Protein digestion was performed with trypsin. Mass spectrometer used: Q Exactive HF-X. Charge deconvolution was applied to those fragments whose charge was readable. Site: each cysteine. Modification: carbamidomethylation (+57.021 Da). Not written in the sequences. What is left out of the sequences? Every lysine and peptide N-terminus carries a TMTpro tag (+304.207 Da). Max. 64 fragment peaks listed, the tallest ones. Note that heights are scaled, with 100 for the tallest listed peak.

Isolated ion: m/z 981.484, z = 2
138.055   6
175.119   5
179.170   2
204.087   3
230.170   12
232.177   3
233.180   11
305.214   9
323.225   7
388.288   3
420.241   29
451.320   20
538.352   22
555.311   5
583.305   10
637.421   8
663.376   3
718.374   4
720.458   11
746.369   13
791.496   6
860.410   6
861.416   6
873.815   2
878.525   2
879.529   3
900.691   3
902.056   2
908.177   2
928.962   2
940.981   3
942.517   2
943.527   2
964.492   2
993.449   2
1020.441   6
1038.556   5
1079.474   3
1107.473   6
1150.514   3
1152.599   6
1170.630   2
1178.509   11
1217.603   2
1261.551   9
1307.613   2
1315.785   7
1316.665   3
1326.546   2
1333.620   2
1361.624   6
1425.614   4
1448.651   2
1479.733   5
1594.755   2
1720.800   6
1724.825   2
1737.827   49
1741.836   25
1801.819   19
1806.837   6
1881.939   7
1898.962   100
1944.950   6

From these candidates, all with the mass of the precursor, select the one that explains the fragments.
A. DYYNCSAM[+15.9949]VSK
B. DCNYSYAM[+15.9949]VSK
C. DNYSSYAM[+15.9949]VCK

A. Match counts for b and y ions: 11 for A, 6 for B and 2 for C.

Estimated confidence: very strong
Assigned peaks: 420.241 -> b1, 538.352 -> y2, 451.320 -> y1, 746.369 -> b3, 720.458 -> y4-CH4SO, 1178.509 -> b7, 583.305 -> b2, 1261.551 -> b8-CH4SO, 305.214 -> intact tag, 637.421 -> y3, 1020.441 -> b5, 1152.599 -> y8-CH4SO, 861.416 -> b4 M+1, 1107.473 -> b6, 860.410 -> b4, 791.496 -> y5-CH4SO, 1038.556 -> y7-CH4SO, 555.311 -> a2, 718.374 -> a3, 1150.514 -> a7, 1079.474 -> a6, 878.525 -> y6-CH4SO, 943.527 -> y6 M+1, 942.517 -> y6